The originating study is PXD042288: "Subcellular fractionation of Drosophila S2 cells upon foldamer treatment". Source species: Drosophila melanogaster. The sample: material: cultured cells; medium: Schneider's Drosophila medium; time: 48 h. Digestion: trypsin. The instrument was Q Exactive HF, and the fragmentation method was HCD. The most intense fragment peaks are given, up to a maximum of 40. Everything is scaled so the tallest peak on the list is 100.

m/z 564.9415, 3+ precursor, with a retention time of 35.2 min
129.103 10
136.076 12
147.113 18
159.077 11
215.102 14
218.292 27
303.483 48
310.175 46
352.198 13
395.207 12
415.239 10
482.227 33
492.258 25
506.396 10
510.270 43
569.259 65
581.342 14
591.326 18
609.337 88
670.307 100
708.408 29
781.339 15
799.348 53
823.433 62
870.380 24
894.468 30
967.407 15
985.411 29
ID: TLHSAVVDAETSGDYK
How sure: 0.99
Modifications: none
Monoisotopic mass: 1691.8002 Da
Bond coverage: 11 of 15
Source protein: Annexin B10 (AnxB10, P22465)
Species: Drosophila melanogaster
Measured neutral mass: 1691.803 Da
Stretches of unproven order: T1-H3, S4-A5, G13-D14
Marked peaks: [(129.103, "y1-H2O"), (136.076, "Y immonium"), (147.113, "y1"), (159.077, "internal-SA"), (215.102, "internal-VD"), (310.175, "y2"), (352.198, "b3"), (395.207, "internal-HSAV"), (482.227, "y4"), (492.258, "b5-H2O"), (510.270, "b5"), (569.259, "y5"), (581.342, "a6"), (591.326, "b6-H2O"), (609.337, "b6"), (670.307, "y6"), (708.408, "b7"), (781.339, "y7-H2O"), (799.348, "y7"), (823.433, "b8"), (870.380, "y8"), (894.468, "b9"), (967.407, "y9-H2O"), (985.411, "y9")]